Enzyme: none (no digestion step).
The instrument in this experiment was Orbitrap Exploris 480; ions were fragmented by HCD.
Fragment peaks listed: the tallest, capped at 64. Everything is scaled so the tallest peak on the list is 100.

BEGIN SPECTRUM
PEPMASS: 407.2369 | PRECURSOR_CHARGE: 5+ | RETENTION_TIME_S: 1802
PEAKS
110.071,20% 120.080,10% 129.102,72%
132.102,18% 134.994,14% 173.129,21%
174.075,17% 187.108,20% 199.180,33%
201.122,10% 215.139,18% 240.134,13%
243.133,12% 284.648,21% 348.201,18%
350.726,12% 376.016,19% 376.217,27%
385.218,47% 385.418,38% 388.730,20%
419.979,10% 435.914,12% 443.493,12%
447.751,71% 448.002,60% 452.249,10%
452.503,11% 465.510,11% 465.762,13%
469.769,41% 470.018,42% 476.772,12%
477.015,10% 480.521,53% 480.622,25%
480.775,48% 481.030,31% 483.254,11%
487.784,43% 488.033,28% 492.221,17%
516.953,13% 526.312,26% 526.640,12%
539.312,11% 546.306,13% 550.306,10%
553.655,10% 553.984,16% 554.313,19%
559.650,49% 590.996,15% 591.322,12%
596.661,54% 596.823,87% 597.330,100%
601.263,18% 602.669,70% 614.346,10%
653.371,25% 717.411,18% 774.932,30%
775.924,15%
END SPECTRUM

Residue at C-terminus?
D (aspartate).

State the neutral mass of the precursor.
With 1.00728 as the proton mass, (m/z − 1.00728) × 5 = 2031.148 Da.

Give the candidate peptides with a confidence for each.
IIEKDKITTRTLKARMD
Certainty: confident

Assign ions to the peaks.
a2 at 199.180 | y11+++ at 435.914 | y4 at 492.221 | y13+++ at 516.953 | y9++ at 546.306 | y14+++ at 559.650 | y10++ at 596.823 | y10++ 13C at 597.330 | y15+++ at 602.669 | y11++ at 653.371 | y12++ at 717.411 | y13++ at 774.932

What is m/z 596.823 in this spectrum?
m/z 596.823 represents y10++, namely the last 10 residues (TTRTLKARMD), charge 2+.